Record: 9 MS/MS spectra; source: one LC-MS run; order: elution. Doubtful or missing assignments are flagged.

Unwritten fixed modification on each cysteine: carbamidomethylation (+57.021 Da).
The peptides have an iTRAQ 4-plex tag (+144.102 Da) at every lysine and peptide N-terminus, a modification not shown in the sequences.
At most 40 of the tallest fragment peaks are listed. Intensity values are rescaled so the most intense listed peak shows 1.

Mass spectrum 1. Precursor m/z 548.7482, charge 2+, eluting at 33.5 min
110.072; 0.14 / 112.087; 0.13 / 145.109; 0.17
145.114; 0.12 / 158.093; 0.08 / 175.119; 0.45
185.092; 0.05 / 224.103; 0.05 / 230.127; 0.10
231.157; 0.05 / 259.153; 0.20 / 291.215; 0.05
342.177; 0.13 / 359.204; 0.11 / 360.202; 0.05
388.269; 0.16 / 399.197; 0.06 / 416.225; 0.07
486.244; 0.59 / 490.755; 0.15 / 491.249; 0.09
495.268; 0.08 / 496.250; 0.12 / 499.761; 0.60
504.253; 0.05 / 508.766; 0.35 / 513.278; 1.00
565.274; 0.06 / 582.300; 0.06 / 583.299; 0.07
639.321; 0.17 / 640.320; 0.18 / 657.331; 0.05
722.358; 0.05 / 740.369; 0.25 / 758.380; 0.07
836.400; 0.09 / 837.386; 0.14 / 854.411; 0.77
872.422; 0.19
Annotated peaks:
112.087,immonium R-NH3
145.109,whole tag
158.093,y1-NH3
175.119,y1
185.092,int PS
231.157,a1
259.153,b1
342.177,y3-NH3
359.204,y3
360.202,b2
399.197,y4-NH3
416.225,y4
486.244,b4-H3PO4
495.268,y5-H2O
496.250,y5-NH3
499.761,prec-H3PO4²⁺
513.278,y5
582.300,y6-H3PO4
583.299,b5-H3PO4
639.321,y7-H3PO4
640.320,b6-H3PO4
740.369,y8-H3PO4
Rank 1: NTGS[Phospho]PGPSR, probability 99%
Modified residues: phosphorylation on S4 | Mass error: -1.2 ppm | Intensity explained: 64% | Bond coverage: 6 of 8 | Neutral mass: 1095.482 Da | Residues whose order the peaks leave open: G3-S4, P7-S8

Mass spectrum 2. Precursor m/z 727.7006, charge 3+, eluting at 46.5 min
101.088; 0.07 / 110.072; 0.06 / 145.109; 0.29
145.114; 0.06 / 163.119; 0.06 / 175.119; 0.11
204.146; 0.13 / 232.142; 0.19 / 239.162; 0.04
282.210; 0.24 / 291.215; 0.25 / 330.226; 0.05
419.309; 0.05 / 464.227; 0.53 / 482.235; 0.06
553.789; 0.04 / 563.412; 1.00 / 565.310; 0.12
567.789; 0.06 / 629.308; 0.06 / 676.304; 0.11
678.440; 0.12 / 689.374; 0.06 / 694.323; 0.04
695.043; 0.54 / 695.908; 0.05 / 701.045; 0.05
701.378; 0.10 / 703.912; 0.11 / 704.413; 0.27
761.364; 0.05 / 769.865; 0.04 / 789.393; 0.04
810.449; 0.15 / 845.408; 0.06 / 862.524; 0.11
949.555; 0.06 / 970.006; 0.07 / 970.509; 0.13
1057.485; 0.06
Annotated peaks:
145.109,whole tag
204.146,a1
232.142,b1
282.210,y2²⁺
291.215,y1
330.226,int GK
464.227,b3-H3PO4
563.412,y2
567.789,b8-H3PO4²⁺
676.304,b5-H3PO4
678.440,y3
695.043,prec-H3PO4³⁺
704.413,y9²⁺
810.449,y11²⁺
862.524,y5
949.555,y6
Rank 1: SYS[Phospho]PDGKESPSDKK, probability 99%
Modified residues: phosphorylation on S3 | Mass error: -2.3 ppm | Intensity explained: 72% | Bond coverage: 8 of 13 | Neutral mass: 2180.080 Da | Residues whose order the peaks leave open: Y2-S3, P4-D5, G6-E8, P10-S11

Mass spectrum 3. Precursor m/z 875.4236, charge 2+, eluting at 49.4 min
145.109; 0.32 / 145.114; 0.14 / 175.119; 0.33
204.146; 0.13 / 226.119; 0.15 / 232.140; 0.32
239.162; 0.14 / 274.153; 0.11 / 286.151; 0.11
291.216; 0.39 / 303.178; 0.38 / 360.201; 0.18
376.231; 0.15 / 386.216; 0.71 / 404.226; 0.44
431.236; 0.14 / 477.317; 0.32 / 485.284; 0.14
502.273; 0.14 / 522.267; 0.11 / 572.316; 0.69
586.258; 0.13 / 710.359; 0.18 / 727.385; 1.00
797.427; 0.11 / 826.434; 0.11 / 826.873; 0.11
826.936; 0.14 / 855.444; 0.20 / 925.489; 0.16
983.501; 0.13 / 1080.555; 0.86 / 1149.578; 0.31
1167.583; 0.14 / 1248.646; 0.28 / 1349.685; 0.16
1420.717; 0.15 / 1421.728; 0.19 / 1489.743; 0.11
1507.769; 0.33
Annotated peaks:
145.109,whole tag
175.119,y1
204.146,a1
226.119,int PQ
232.140,b1
286.151,y2-NH3
303.178,b2
376.231,a3
386.216,b3-H2O
404.226,b3
431.236,y3
485.284,b4-H2O
502.273,y4
572.316,b5-H3PO4
710.359,y6-NH3
727.385,y6
797.427,b7-H3PO4
826.434,prec-H3PO4²⁺
826.936,prec-H3PO4²⁺ M+1
855.444,y7
925.489,b8-H3PO4
983.501,y8
1080.555,y9
1149.578,y10-H3PO4
1248.646,y11-H3PO4
1349.685,b12-H3PO4
Rank 1: SATVS[Phospho]PQQPQAQQR, probability 99%
Modified residues: phosphorylation on S5 | Mass error: -0.1 ppm | Intensity explained: 76% | Bond coverage: 10 of 13 | Neutral mass: 1748.833 Da | Residues whose order the peaks leave open: V4-S5, P9-Q10

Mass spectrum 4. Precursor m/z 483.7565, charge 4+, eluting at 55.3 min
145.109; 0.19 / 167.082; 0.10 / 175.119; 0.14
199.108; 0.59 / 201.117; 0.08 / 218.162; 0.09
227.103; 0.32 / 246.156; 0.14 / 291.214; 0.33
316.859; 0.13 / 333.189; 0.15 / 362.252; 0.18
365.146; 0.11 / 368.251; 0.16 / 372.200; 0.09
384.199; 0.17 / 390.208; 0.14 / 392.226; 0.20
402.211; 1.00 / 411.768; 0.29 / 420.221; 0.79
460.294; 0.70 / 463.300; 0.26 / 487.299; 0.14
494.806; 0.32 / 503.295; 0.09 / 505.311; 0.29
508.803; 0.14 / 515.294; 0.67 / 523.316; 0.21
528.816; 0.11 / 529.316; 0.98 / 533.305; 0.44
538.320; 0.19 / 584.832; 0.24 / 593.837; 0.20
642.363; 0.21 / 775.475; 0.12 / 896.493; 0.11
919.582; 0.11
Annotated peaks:
145.109,whole tag
199.108,int PE-CO
218.162,a1
227.103,int PE
246.156,b1
291.214,y1
333.189,b2
362.252,y2
368.251,y4²⁺
392.226,a3
402.211,b3-H2O
411.768,y5²⁺
420.221,b3
460.294,y6²⁺
463.300,y3
494.806,y7-H3PO4²⁺
505.311,a4
515.294,b4-H2O
533.305,b4
538.320,y8-H3PO4²⁺
919.582,y6
Rank 1: TSSLPESS[Phospho]PSKTAK, probability 95%
Modified residues: phosphorylation on S8 | Mass error: -0.5 ppm | Intensity explained: 68% | Bond coverage: 10 of 13 | Neutral mass: 1930.997 Da | Residues whose order the peaks leave open: P5-S8

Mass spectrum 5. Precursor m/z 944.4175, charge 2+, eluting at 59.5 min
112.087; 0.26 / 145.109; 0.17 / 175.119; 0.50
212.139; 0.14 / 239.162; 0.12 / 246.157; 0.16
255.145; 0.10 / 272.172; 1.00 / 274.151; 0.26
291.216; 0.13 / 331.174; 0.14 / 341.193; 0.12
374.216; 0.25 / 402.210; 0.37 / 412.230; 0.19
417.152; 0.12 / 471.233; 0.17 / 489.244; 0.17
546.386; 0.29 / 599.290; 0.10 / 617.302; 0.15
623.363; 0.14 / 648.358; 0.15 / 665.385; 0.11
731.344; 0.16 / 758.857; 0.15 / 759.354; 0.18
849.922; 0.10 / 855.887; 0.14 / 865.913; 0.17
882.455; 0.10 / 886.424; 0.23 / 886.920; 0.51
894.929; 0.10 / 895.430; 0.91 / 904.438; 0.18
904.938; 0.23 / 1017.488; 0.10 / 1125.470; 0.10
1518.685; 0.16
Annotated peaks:
112.087,immonium R-NH3
145.109,whole tag
175.119,y1
246.157,a1
255.145,y2-NH3
272.172,y2
274.151,b1
331.174,b2
341.193,y3-H3PO4
374.216,a3
402.210,b3
412.230,y4-H3PO4
471.233,b4-H2O
489.244,b4
599.290,b5-H2O
617.302,b5
665.385,y6-H3PO4
731.344,b6
758.857,y14-H3PO4²⁺
759.354,y14-H3PO4²⁺ M+1
895.430,prec-H3PO4²⁺
1125.470,b9
1518.685,b13-H3PO4
Rank 1: EGASQNCSFPRAS[Phospho]PR, probability 99%
Modified residues: phosphorylation on S13 | Mass error: -0.6 ppm | Intensity explained: 67% | Bond coverage: 9 of 14 | Neutral mass: 1886.820 Da | Residues whose order the peaks leave open: C7-F9, P10-S13

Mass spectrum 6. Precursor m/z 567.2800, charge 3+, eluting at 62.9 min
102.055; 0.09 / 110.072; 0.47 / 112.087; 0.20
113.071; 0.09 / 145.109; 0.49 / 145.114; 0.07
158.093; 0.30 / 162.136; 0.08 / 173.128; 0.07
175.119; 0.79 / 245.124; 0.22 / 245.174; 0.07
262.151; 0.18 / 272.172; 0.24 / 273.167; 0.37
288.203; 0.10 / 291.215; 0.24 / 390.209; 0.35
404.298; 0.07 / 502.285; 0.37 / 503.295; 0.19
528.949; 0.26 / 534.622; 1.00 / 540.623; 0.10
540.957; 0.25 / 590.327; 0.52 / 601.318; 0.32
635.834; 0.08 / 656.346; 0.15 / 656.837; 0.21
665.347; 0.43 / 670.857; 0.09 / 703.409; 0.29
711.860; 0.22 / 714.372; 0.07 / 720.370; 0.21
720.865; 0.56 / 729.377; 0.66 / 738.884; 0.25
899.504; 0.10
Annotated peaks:
102.055,immonium E
112.087,immonium R-NH3
145.109,whole tag
158.093,y1-NH3
175.119,y1
245.124,y2-NH3
245.174,a1
262.151,y2
273.167,b1
390.209,y4
502.285,y10²⁺
503.295,y5
534.622,prec-H3PO4³⁺
590.327,y6
601.318,y12-H3PO4²⁺
665.347,y13-H3PO4²⁺
670.857,b12-H3PO4²⁺
703.409,y7
714.372,b13-H3PO4²⁺
899.504,y9-NH3
Rank 1: QQS[Phospho]ESGRLSLGASR, probability 95%
Modified residues: phosphorylation on S3 | Mass error: +0.6 ppm | Intensity explained: 60% | Bond coverage: 8 of 13 | Neutral mass: 1698.818 Da | Residues whose order the peaks leave open: Q2-E4, S5-R7, G11-A12

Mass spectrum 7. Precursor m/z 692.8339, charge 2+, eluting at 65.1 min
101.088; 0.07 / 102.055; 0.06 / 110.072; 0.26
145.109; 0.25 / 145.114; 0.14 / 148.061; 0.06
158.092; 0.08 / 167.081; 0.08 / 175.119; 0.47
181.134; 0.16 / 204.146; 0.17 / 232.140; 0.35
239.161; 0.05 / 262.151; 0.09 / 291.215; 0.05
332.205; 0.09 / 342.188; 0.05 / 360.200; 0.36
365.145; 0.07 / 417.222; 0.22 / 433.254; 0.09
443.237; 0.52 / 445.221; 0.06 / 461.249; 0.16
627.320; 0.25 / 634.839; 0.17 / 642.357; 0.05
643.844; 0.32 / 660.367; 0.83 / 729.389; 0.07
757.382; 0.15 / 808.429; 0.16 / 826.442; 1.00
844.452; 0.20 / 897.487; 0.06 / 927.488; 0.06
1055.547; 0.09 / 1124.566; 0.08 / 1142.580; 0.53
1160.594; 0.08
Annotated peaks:
145.109,whole tag
158.092,y1-NH3
175.119,y1
204.146,a1
232.140,b1
262.151,y2
332.205,a2
342.188,b2-H2O
360.200,b2
433.254,a3
443.237,b3-H2O
461.249,b3
627.320,b5-H3PO4
642.357,y6-H2O
643.844,prec-H3PO4²⁺
660.367,y6
729.389,y7-H3PO4
826.442,y8-H3PO4
927.488,y9-H3PO4
1055.547,y10-H3PO4
Rank 1: SQTPS[Phospho]PSTLSR, probability 98%
Modified residues: phosphorylation on S5 | Mass error: +1.1 ppm | Intensity explained: 66% | Bond coverage: 6 of 10 | Neutral mass: 1383.653 Da | Residues whose order the peaks leave open: P4-S5, P6-L9

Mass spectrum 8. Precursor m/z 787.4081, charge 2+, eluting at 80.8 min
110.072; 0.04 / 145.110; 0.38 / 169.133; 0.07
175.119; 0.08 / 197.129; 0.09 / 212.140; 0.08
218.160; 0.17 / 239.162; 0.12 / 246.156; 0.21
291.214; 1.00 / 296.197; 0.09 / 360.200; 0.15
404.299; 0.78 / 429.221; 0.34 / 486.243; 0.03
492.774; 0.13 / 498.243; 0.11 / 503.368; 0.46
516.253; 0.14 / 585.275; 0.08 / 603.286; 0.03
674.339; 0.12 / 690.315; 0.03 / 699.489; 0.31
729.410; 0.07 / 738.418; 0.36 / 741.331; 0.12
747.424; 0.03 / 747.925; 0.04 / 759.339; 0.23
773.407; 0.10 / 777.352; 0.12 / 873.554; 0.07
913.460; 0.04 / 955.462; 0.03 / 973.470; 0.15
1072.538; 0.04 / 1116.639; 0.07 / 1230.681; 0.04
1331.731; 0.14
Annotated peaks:
145.110,whole tag
169.133,int PV-CO
197.129,int PV
218.160,a1
246.156,b1
291.214,y1
296.197,int PVV
360.200,b2
404.299,y2
429.221,b3-H3PO4
503.368,y3
516.253,b4-H3PO4
603.286,b5-H3PO4
690.315,b6-H3PO4
699.489,y5
738.418,prec-H3PO4²⁺
777.352,b7-H3PO4
873.554,y7
973.470,b9-H3PO4
1072.538,b10-H3PO4
1116.639,y10-H3PO4
1230.681,y11-H3PO4
Rank 1: TNS[Phospho]SSSSPVVLK, probability 80%; alternatively TNSS[Phospho]SSSPVVLK, probability 10%; alternatively TNSSS[Phospho]SSPVVLK, probability 5%
Neutral mass: 1572.802 Da

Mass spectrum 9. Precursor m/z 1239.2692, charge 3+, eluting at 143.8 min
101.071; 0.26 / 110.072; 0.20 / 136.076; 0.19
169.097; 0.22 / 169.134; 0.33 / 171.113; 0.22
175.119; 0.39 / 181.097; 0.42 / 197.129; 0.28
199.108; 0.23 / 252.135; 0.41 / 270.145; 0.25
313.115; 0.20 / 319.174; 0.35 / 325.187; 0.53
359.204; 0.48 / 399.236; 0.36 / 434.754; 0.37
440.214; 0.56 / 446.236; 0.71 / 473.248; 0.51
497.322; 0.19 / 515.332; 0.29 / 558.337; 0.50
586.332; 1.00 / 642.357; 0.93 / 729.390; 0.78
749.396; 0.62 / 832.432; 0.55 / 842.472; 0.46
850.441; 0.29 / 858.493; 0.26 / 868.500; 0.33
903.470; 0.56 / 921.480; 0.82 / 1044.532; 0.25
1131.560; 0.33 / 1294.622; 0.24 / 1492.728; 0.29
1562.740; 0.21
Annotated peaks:
101.071,immonium Q
136.076,immonium Y
169.097,int AP
169.134,int PV-CO
171.113,int GL
175.119,y1
181.097,int PT-H2O
197.129,int PV
199.108,int PT
252.135,int TAP-H2O
270.145,int TAP
319.174,b2
325.187,int PVQ
359.204,y3
440.214,int PVQD
446.236,y4
473.248,b4
558.337,a5
586.332,b5
642.357,y6
729.390,y7
749.396,b6
832.432,b7-H2O
842.472,y8
850.441,b7
903.470,b8-H2O
921.480,b8
1044.532,y10
1131.560,y11
1294.622,y12
1492.728,y14
1562.740,y15-NH3
Rank 1: SSPGLYTAPVQDS[Phospho]LQPTAVSPTYSSDISPVSPSR, probability 40%; alternatively SSPGLYTAPVQDSLQPTAVS[Phospho]PTYSSDISPVSPSR, probability 40%; alternatively SSPGLYTAPVQDSLQPT[Phospho]AVSPTYSSDISPVSPSR, probability 10%
Neutral mass: 3714.786 Da

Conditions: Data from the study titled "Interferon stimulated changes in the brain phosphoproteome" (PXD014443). The sample originates from Mus musculus. Enzyme: trypsin. The instrument used was Q Exactive.